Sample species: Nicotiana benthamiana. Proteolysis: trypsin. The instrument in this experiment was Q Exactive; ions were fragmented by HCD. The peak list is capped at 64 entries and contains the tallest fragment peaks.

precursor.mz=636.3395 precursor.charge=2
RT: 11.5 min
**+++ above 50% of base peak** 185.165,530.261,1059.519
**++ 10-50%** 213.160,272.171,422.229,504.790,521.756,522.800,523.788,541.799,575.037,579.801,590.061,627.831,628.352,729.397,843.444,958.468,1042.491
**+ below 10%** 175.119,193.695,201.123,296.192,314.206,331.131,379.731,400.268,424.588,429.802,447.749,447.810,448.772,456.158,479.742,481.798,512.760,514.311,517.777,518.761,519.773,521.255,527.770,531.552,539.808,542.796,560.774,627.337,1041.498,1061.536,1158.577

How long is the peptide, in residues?
Its length is 11 residues.

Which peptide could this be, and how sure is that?
#1 LVTDNTNNKPR | 99%

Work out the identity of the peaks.
175.119 y1; 185.165 a2; 201.123 int. VT; 213.160 b2; 272.171 y2; 296.192 b3-H2O; 314.206 b3; 400.268 y3; 422.229 y7++; 479.742 y8++; 514.311 y4; 521.255 y9-H2O++; 521.756 y9-NH3++; 530.261 y9++; 579.801 y10++; 627.337 p-H2O++; 627.831 p-NH3++; 628.352 y5; 729.397 y6; 843.444 y7; 958.468 y8; 1041.498 y9-H2O; 1042.491 y9-NH3; 1059.519 y9; 1158.577 y10

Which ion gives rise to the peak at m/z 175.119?
The peak at m/z 175.119 is y1: the last residue (R), charge 1+.

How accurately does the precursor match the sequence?
The calculated m/z comes out at 636.3388, for an error of +1.2 ppm.